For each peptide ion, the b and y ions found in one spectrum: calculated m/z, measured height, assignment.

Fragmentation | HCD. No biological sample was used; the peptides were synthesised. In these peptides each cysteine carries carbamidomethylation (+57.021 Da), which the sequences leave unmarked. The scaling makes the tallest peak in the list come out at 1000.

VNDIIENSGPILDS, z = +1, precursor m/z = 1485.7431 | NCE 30
214.119; 90 "b2"
329.146; 1000 "b3"
334.161; 130 "y3"
442.230; 650 "b4"
544.298; 480 "y5"
555.314; 240 "b5"
601.319; 190 "y6"
684.356; 150 "b6"
688.351; 90 "y7"
798.399; 110 "b7"
802.394; 70 "y8"
885.431; 170 "b8"
931.437; 70 "y9"

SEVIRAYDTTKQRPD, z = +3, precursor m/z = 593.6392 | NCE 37
134.045; 20 "y1"
217.082; 920 "b2"
231.098; 220 "y2"
293.171; 20 "b5^2+"
316.150; 180 "b3"
322.180; 190 "y5^2+"
328.690; 20 "b6^2+"
372.704; 140 "y6^2+"
387.199; 210 "y3"
423.227; 260 "y7^2+"
429.234; 20 "b4"
467.735; 10 "b8^2+"
480.741; 20 "y8^2+"
515.257; 1000 "y4"
562.273; 20 "y9^2+"
585.336; 120 "b5"
597.791; 50 "y10^2+"
643.352; 710 "y5"
656.373; 110 "b6"
675.842; 120 "y11^2+"
732.384; 480 "y12^2+"
744.400; 330 "y6"
774.910; 30 "b13^2+"
781.918; 870 "y13^2+"
819.436; 100 "b7"
845.448; 260 "y7"
846.439; 230 "y14^2+"
934.463; 700 "b8"
960.474; 110 "y8"
1035.510; 100 "b9"
1123.538; 30 "y9"
1136.558; 50 "b10"
1194.575; 40 "y10"
1264.653; 10 "b11"

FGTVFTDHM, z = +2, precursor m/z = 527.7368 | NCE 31
150.058; 40 "y1"
205.097; 300 "b2"
287.117; 210 "y2"
306.145; 260 "b3"
325.634; 20 "y5^2+"
375.168; 30 "y6^2+"
402.144; 110 "y3"
405.213; 30 "b4"
453.211; 20 "b8^2+"
503.192; 260 "y4"
650.260; 1000 "y5"
749.329; 300 "y6"
850.376; 190 "y7"
907.398; 290 "y8"